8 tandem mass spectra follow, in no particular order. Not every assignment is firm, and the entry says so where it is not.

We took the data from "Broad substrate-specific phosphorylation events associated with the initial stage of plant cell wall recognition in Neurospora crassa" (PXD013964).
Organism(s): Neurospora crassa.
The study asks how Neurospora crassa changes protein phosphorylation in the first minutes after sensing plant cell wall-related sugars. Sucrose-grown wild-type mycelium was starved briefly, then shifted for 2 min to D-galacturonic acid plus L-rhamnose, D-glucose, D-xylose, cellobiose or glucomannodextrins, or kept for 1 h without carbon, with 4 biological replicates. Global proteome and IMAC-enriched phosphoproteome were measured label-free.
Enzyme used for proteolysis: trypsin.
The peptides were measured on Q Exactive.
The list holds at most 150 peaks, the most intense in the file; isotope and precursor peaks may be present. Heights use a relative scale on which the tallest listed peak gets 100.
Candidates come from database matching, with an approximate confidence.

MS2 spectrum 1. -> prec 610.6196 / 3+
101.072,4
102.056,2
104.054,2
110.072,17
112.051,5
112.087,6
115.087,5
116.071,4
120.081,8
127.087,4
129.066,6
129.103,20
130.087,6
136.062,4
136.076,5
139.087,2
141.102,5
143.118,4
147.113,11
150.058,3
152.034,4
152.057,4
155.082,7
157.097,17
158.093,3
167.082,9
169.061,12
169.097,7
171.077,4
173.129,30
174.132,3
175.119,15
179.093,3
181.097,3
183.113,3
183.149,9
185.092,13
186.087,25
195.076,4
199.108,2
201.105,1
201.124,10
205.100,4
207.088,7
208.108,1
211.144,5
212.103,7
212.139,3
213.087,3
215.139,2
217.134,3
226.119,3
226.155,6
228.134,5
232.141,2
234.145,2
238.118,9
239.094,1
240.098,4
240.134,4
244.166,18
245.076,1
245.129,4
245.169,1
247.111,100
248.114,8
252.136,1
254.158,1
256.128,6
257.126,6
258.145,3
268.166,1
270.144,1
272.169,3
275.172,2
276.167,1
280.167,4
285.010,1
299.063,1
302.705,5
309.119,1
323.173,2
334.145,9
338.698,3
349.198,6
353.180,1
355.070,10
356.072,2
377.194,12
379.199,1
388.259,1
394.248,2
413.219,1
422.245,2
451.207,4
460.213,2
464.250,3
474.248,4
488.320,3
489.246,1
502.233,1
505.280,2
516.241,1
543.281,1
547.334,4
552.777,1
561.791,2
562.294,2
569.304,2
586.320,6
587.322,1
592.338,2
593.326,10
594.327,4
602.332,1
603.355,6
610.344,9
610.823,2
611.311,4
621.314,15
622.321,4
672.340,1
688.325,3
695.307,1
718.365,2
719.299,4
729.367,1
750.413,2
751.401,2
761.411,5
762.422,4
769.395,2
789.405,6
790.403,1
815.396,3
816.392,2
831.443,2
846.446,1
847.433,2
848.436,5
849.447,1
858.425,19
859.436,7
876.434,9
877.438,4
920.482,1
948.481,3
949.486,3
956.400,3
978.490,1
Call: GQAPGGPIFHNS[Phospho]PGSTPK with an M+1 precursor
Estimated probability: 70%
Close rivals: another sequence or form (prob. 30%)
Matched peaks: immonium Q (101.072), immonium H (110.072), immonium F (120.081), y1-H2O (129.103), y1-NH3 (130.087), y1 (147.113), a2 (158.093), b2-NH3 (169.061), b2 (186.087), y2-H2O (226.155), b3-NH3 (240.098), y2 (244.166), y2 iso1 (245.169), b3 (257.126), y6 (586.320), y6 iso1 (587.322)

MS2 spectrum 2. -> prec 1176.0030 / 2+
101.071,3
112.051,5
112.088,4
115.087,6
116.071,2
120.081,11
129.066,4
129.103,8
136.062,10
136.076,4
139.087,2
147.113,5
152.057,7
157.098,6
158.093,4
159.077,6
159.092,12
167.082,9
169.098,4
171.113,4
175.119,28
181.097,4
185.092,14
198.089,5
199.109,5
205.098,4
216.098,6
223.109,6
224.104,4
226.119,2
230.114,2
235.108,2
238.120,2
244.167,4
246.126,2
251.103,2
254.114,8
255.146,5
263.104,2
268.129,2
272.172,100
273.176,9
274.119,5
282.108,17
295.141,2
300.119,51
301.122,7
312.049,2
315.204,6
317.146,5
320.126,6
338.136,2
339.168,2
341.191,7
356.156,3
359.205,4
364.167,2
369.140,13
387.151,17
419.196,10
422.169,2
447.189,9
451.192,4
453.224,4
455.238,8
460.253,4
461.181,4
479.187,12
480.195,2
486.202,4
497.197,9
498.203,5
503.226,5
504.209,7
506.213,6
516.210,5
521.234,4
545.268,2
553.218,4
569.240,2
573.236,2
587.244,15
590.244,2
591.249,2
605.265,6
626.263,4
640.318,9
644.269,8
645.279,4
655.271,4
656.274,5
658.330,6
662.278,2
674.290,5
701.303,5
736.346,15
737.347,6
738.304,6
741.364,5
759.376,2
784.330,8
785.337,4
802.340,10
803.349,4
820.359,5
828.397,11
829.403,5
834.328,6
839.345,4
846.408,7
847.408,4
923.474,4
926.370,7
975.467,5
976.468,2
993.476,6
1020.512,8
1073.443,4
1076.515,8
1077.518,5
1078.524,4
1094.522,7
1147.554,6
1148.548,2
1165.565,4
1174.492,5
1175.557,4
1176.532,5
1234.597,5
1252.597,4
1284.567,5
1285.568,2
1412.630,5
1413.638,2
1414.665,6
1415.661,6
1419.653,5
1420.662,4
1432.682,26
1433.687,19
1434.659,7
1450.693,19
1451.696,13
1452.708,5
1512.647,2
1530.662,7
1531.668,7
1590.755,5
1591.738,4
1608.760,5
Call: GASPSDFGTPTSATFSTGQNS[Phospho]PR with an M+1 precursor
Estimated probability: 99%
Close rivals: n/a
Intensity explained: 48%; Bond coverage: 10 of 22; Stretches of unproven order: G1-A2, P4-F7, G8-T9, P10-T14, T17-Q19, N20-S21
Matched peaks: a2 (101.071), immonium R-NH3 (112.088), immonium F (120.081), b2 (129.066), y1-NH3 (158.093), y1 (175.119), b3-H2O (198.089), b3 (216.098), y2-NH3 (255.146), y2 (272.172), y2 iso1 (273.176), int. PSD-H2O (282.108), b4-H2O (295.141), int. PSD (300.119), int. PSD iso1 (301.122), int. DFG (320.126), y3-H3PO4 (341.191), int. SPSD (387.151), int. PSDF (447.189), y4-H3PO4 (455.238), b6-H2O (497.197), b6-H2O iso1 (498.203), int. PSDFG (504.209), y4 (553.218), y6-H3PO4 (640.318), b7-H2O (644.269), b7 (662.278), y7-H3PO4 (741.364), b9-H2O (802.340), b9-H2O iso1 (803.349), y8-H3PO4 (828.397), y8-H3PO4 iso1 (829.403), y7 (839.345), y8 (926.370), y9-H3PO4 (975.467), y9-H3PO4 iso1 (976.468), y9 (1073.443), y10-H3PO4 (1076.515), y10-H3PO4 iso1 (1077.518), y10-H3PO4 iso2 (1078.524), y11-H3PO4 (1147.554), y11-H3PO4 iso1 (1148.548), y14-H3PO4 (1432.682), y14-H3PO4 iso1 (1433.687), y14-H2O (1512.647), y14 (1530.662), y14 iso1 (1531.668), y16-H3PO4 (1590.755)

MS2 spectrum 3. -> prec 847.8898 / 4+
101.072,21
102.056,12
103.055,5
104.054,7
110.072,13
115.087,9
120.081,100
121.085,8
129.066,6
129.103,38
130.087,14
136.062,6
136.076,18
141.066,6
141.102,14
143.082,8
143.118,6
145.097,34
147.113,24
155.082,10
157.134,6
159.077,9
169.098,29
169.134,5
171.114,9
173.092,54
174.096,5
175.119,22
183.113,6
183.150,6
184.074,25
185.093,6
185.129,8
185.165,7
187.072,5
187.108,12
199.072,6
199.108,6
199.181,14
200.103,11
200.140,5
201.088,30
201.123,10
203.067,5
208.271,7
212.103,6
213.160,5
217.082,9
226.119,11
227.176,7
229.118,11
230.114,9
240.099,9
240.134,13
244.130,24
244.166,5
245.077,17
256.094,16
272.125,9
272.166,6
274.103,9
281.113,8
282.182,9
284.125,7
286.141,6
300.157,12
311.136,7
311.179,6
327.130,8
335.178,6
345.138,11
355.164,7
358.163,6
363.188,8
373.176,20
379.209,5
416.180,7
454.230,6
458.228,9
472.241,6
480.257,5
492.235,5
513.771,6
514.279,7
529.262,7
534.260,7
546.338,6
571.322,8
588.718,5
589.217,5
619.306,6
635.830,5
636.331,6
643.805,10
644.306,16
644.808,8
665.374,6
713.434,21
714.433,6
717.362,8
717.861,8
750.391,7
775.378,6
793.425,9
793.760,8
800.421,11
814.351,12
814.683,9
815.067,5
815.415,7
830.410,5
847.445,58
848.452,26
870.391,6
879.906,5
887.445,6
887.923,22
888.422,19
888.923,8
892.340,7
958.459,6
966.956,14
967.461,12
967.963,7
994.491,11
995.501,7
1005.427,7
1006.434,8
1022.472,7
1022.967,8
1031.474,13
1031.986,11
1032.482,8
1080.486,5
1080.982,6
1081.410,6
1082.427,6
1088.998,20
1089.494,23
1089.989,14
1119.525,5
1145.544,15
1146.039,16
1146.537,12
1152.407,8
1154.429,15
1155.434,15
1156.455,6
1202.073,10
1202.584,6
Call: TAAEVADSAALLDEGTPEDRVS[Phospho]DEEAGKTGFR with an M+1 precursor
Estimated probability: 85%
Close rivals: another sequence or form (prob. 15%)
Intensity explained: 39%; Bond coverage: 9 of 31; Stretches of unproven order: T1-A2, A6-D23, E24-A26, G27-K28, G30-F31
Matched peaks: immonium E (102.056), immonium F (120.081), immonium F iso1 (121.085), a2 (145.097), b2-H2O (155.082), b2 (173.092), b2 iso1 (174.096), y1 (175.119), int. SAA-H2O (212.103), b3-H2O (226.119), int. SAA (230.114), b3 (244.130), int. ADS-H2O (256.094), int. AAE (272.125), int. ADS (274.103), int. VAD (286.141), int. AEV (300.157), int. ADSA (345.138), b4-H2O (355.164), int. LDE (358.163), b4 (373.176), y3 (379.209), b5-H2O (454.230), b5 (472.241), y4 (480.257), y6 (665.374), y13-H3PO4 2+ (717.362), y13-H3PO4 2+ iso1 (717.861), y16-H3PO4 2+ (887.923), y16-H3PO4 2+ iso1 (888.422), y16-H3PO4 2+ iso2 (888.923), y18-H3PO4 2+ (966.956), y18-H3PO4 2+ iso1 (967.461), y18-H3PO4 2+ iso2 (967.963), y9 (994.491), y9 iso1 (995.501), y19-H3PO4 2+ (1031.474), y20-H3PO4 2+ (1088.998), y20-H3PO4 2+ iso1 (1089.494), y20-H3PO4 2+ iso2 (1089.989), y21-H3PO4 2+ (1145.544), y21-H3PO4 2+ iso1 (1146.039), y21-H3PO4 2+ iso2 (1146.537), y22-H3PO4 2+ (1202.073), y22-H3PO4 2+ iso1 (1202.584)

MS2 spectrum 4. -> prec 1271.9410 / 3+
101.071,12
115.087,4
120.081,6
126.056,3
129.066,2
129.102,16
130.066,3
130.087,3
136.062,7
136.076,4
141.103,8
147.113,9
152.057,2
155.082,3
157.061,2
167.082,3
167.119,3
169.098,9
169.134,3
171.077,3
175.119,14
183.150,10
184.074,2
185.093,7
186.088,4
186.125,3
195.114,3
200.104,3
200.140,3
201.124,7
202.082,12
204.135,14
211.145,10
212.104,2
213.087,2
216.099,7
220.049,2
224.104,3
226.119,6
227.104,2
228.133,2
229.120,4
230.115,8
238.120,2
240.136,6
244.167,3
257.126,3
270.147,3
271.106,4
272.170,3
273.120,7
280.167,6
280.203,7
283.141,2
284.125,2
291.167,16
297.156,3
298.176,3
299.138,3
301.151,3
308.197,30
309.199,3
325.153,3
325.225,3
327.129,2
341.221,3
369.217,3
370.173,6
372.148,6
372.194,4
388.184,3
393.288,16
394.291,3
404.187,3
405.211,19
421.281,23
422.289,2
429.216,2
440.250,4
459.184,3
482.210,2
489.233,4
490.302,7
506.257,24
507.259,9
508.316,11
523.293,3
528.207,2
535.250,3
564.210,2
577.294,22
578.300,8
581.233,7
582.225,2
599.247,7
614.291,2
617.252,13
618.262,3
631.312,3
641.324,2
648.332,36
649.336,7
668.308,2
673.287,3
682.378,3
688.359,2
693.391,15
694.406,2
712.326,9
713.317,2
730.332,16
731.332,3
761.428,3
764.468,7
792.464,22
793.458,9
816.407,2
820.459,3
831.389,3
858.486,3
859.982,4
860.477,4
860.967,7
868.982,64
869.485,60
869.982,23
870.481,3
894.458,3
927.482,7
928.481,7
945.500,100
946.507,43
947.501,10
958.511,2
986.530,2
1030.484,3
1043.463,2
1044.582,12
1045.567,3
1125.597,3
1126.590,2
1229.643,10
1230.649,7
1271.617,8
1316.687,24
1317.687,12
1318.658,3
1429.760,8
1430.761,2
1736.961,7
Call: SNSTSS[Phospho]AITQASTSQGGVMSNPPLISGQVPSIAATNSGK with an M+1 precursor
Estimated probability: 35%
Close rivals: SNS[Phospho]TSSAITQASTSQGGVMSNPPLISGQVPSIAATNSGK with an M+1 precursor (prob. 20%); SNSTS[Phospho]SAITQASTSQGGVMSNPPLISGQVPSIAATNSGK with an M+1 precursor (prob. 15%); SNST[Phospho]SSAITQASTSQGGVMSNPPLISGQVPSIAATNSGK with an M+1 precursor (prob. 10%); another sequence or form (prob. 20%)
Matched peaks (best match): immonium Q (101.071), y1-H2O (129.102), y1-NH3 (130.087), y1 (147.113), int. PS-H2O (167.082), int. PP-CO (167.119), int. PL-CO (183.150), b2-H2O (184.074), int. PS (185.093), int. QG (186.088), y2-H2O (186.125), int. PP (195.114), int. QA (200.104), int. QV-CO (200.140), int. IS (201.124), b2 (202.082), y2 (204.135), int. PL (211.145), int. NP (212.104), int. SQ (216.099), int. QV (228.133), int. TQ (230.115), b3-H2O (271.106), int. SQG (273.120), int. PSI-H2O (280.167), int. TQA-H2O (283.141), y3 (291.167), int. PSI (298.176), int. SNP (299.138), int. TQA (301.151), int. PPL (308.197), int. PPL iso1 (309.199), int. PSIA (369.217), b4-H2O (372.148), y4-NH3 (388.184), y4 (405.211), int. PPLI (421.281), int. PSIAA (440.250), b5-H2O (459.184), y5-NH3 (489.233), y5 (506.257), y5 iso1 (507.259), int. PPLIS (508.316), y6 (577.294), y6 iso1 (578.300), b7-H3PO4 (617.252), y7-NH3 (631.312), y7 (648.332), y7 iso1 (649.336), b8-H3PO4 (730.332), b8-H3PO4 iso1 (731.332), y8 (761.428), y17 2+ (820.459), b9-H3PO4 (831.389), y18-H2O 2+ (859.982), y18-H2O 2+ iso1 (860.477), y18 2+ (868.982), y18 2+ iso1 (869.485), y18 2+ iso2 (869.982), y18 2+ iso3 (870.481), y10-H2O (927.482), y10-NH3 (928.481), y10 (945.500), y10 iso1 (946.507), b11-H3PO4 (1030.484), y11 (1044.582), y13 (1229.643), y13 iso1 (1230.649), y14 (1316.687), y14 iso1 (1317.687), y15 (1429.760), y15 iso1 (1430.761), y18 (1736.961)

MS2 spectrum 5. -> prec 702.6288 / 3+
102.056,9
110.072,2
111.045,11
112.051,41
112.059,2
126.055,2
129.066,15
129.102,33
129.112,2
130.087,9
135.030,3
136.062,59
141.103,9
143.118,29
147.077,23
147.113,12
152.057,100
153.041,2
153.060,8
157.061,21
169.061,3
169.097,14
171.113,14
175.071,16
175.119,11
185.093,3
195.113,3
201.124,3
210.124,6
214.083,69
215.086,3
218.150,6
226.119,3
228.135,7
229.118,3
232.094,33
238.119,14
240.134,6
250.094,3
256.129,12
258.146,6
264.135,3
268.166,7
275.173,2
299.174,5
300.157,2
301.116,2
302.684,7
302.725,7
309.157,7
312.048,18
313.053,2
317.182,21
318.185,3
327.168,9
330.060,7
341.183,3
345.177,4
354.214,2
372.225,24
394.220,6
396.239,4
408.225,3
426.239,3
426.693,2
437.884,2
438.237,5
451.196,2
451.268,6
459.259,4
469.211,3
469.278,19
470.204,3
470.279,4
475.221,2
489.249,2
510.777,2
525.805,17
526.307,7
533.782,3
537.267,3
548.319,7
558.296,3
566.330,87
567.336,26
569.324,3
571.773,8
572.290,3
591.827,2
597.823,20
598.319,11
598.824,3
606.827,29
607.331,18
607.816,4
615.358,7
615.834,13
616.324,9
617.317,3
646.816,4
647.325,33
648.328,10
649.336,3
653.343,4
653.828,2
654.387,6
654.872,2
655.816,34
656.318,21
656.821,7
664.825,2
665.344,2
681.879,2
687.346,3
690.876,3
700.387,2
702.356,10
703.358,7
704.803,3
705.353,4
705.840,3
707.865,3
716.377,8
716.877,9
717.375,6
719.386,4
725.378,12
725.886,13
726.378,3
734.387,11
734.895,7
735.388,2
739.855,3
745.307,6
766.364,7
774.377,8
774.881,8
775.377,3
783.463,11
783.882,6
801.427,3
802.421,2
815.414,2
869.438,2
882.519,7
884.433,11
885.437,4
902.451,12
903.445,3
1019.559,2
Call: SSGLSS[Phospho]VPASRPS[Phospho]S[Phospho]PPPGAK
Estimated probability: 35%
Close rivals: SSGLSS[Phospho]VPAS[Phospho]RPSS[Phospho]PPPGAK (prob. 35%); SSGLS[Phospho]SVPASRPS[Phospho]S[Phospho]PPPGAK (prob. 10%); SSGLSS[Phospho]VPAS[Phospho]RPS[Phospho]SPPPGAK (prob. 10%); another sequence or form (prob. 10%)
Matched peaks (best match): y1-H2O (129.102), immonium R (129.112), y1-NH3 (130.087), a2 (147.077), y1 (147.113), b2-H2O (157.061), b2 (175.071), y2-NH3 (201.124), b3-H2O (214.083), b3-H2O iso1 (215.086), y2 (218.150), int. PGA (226.119), b3 (232.094), int. PAS-H2O (238.119), int. PAS (256.129), y3-NH3 (258.146), int. VPA (268.166), y3 (275.173), a4 (317.182), a4 iso1 (318.185), b4-H2O (327.168), b4 (345.177), y4-H2O (354.214), y4 (372.225), y5 (469.278), y5 iso1 (470.279), y6 (566.330), y6 iso1 (567.336), y11-H3PO4 2+ (571.773), y13-H3PO4 2+ (655.816), y13-H3PO4 2+ iso1 (656.318), y13-H3PO4 2+ iso2 (656.821), y13 2+ (704.803), y14-H3PO4 2+ (705.353)

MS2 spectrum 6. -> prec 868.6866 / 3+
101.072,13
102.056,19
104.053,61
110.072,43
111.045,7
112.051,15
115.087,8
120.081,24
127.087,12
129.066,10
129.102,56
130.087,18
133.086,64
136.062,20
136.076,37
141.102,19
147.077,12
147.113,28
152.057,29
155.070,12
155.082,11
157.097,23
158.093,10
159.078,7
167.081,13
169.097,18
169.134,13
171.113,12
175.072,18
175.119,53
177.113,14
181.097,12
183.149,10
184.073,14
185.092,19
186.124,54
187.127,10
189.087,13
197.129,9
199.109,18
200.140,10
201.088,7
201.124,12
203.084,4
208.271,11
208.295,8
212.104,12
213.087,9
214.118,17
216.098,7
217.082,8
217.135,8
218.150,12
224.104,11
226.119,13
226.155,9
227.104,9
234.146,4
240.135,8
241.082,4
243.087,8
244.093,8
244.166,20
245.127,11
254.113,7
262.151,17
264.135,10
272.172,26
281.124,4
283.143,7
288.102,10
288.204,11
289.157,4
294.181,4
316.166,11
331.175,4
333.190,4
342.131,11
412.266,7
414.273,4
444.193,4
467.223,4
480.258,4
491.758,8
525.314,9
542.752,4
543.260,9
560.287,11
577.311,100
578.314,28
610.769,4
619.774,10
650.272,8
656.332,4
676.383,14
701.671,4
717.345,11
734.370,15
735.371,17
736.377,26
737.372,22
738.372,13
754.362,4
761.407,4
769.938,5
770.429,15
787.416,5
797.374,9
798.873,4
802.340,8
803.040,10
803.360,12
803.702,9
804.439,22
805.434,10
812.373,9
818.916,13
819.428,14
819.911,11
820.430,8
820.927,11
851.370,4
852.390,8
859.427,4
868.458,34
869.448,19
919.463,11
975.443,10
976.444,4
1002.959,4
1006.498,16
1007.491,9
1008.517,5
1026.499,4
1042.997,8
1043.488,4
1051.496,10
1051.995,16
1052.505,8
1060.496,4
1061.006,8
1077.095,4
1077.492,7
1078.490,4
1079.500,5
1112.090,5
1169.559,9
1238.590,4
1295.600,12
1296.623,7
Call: SSMPPRSS[Phospho]YHGS[Phospho]YSDQVPFASR with an M+1 precursor
Estimated probability: 45%
Close rivals: SSMPPRS[Phospho]SYHGS[Phospho]YSDQVPFASR with an M+1 precursor (prob. 30%); SS[Phospho]MPPRSSYHGS[Phospho]YSDQVPFASR with an M+1 precursor (prob. 5%); S[Phospho]SMPPRSSYHGS[Phospho]YSDQVPFASR with an M+1 precursor (prob. 5%)
Matched peaks (best match): immonium Q (101.072), immonium M (104.053), immonium H (110.072), immonium F (120.081), immonium Y (136.076), a2 (147.077), y1-NH3 (158.093), b2 (175.072), y1 (175.119), y2-NH3 (245.127), y2 (262.151), b3-H2O (288.102), y5 2+ (289.157), y3-NH3 (316.166), y3 (333.190), y4 (480.258), y5-NH3 (560.287), y5 (577.311), y5 iso1 (578.314), y6 (676.383), y7-NH3 (787.416), y7 (804.439), b8-H3PO4 (812.373), y8 (919.463), b9-H3PO4 (975.443), b9-H3PO4 iso1 (976.444), y9 (1006.498), y10 (1169.559), y11-H3PO4 (1238.590), y12-H3PO4 (1295.600)

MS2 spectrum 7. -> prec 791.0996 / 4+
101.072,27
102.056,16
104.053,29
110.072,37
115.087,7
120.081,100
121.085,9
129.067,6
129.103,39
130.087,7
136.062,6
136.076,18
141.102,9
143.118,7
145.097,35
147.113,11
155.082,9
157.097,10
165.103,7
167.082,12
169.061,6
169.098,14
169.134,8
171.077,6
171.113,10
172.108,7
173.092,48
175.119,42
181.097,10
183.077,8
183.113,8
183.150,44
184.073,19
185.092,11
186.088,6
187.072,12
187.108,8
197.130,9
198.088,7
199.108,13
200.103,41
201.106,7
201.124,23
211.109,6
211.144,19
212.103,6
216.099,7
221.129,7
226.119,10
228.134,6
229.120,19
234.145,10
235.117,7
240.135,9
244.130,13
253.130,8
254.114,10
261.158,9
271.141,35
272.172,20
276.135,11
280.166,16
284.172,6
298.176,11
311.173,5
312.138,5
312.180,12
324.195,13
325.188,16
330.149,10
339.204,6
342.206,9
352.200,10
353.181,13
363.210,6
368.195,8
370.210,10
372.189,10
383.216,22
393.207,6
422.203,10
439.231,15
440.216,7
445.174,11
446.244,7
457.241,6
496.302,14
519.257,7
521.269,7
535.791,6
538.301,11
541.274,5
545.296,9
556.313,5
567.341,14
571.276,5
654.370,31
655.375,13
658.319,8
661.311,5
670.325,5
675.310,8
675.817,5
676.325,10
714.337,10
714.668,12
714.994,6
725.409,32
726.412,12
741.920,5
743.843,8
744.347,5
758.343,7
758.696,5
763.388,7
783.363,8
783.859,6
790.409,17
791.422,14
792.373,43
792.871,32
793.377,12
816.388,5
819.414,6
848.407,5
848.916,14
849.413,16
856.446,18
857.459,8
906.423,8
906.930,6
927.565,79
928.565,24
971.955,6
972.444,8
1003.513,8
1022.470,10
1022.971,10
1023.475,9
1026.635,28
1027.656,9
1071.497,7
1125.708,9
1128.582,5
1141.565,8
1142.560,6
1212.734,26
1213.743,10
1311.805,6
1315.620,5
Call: TAAQFSVS[Phospho]PSTFQS[Phospho]PISSSSFMASALAHR with an M+1 precursor
Estimated probability: 50%
Close rivals: TAAQFSVSPS[Phospho]TFQS[Phospho]PISSSSFMASALAHR with an M+1 precursor (prob. 10%); TAAQFS[Phospho]VSPSTFQS[Phospho]PISSSSFMASALAHR with an M+1 precursor (prob. 5%); TAAQFSVS[Phospho]PS[Phospho]TFQSPISSSSFMASALAHR with an M+1 precursor (prob. 5%); another sequence or form (prob. 30%)
Matched peaks (best match): immonium Q (101.072), immonium M (104.053), immonium H (110.072), immonium F (120.081), immonium F iso1 (121.085), a2 (145.097), b2-H2O (155.082), b2 (173.092), y1 (175.119), b3-H2O (226.119), b3 (244.130), int. AAQ (271.141), int. PIS-H2O (280.166), y5 2+ (284.172), int. PIS (298.176), y2 (312.180), y7 2+ (363.210), b4 (372.189), y3 (383.216), y12 3+ (422.203), y4 (496.302), b5 (519.257), y15 3+ (521.269), y5 (567.341), y6 (654.370), y6 iso1 (655.375), y13 2+ (676.325), y7 (725.409), y7 iso1 (726.412), y8 (856.446), y9 (1003.513)

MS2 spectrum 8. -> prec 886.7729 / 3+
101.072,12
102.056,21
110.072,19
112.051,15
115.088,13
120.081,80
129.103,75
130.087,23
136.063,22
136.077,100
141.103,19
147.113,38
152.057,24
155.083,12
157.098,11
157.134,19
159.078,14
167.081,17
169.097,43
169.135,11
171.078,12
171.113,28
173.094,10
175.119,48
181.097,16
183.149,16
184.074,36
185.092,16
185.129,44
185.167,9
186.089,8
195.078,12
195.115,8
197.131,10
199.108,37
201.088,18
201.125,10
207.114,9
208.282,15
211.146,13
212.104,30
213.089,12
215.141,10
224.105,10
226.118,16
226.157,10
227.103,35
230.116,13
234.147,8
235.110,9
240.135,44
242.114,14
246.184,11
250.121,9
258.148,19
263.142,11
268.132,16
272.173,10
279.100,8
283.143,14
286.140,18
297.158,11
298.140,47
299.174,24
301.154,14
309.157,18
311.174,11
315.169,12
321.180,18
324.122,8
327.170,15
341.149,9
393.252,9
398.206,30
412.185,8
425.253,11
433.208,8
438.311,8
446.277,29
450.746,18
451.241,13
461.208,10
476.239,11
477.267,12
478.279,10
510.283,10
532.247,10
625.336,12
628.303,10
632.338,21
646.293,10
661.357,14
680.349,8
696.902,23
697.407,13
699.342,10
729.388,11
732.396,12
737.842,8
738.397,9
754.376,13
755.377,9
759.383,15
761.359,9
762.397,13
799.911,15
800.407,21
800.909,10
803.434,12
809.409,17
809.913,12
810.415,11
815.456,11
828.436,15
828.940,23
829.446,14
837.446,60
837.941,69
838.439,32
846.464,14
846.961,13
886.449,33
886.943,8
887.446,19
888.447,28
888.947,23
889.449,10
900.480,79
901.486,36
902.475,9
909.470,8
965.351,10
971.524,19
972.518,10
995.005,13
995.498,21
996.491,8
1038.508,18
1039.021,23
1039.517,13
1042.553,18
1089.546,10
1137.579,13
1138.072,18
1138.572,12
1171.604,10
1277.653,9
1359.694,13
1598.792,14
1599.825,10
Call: IANPEAYASAAPAASTEAAPAAGKAEEK with an M+1 precursor
Estimated probability: 90%
Close rivals: n/a
Intensity explained: 35%; Bond coverage: 14 of 27; Stretches of unproven order: I1-A2, P4-Y7, A8-A11, P12-A14, S15-T16, G23-K24, A25-E27
Matched peaks: immonium E (102.056), y1-H2O (129.103), y1-NH3 (130.087), immonium Y (136.077), y1 (147.113), a2 (157.134), b2 (185.129), int. ASA-H2O (212.104), int. ASA (230.116), int. AAP (240.135), y2-H2O (258.148), int. ANP (283.143), int. PAAG (297.158), int. PEA (298.140), b3 (299.174), int. ASAA (301.154), int. AAPA (311.174), int. SAAP (327.170), int. NPE (341.149), int. ANPE (412.185), int. PAAGK (425.253), y9 2+ (450.746), int. PEAY (461.208), y4 (476.239), y10-H2O 2+ (477.267), int. PEAYA (532.247), y6 (661.357), y14 2+ (680.349), y7 (732.396), b7 (759.383), y17 2+ (799.911), y17 2+ iso1 (800.407), y17 2+ iso2 (800.909), y8 (803.434), parent 3+ (886.449), y9 (900.480), y9 iso1 (901.486), y10 (971.524), y11 (1042.553), y12 (1171.604), y14 (1359.694)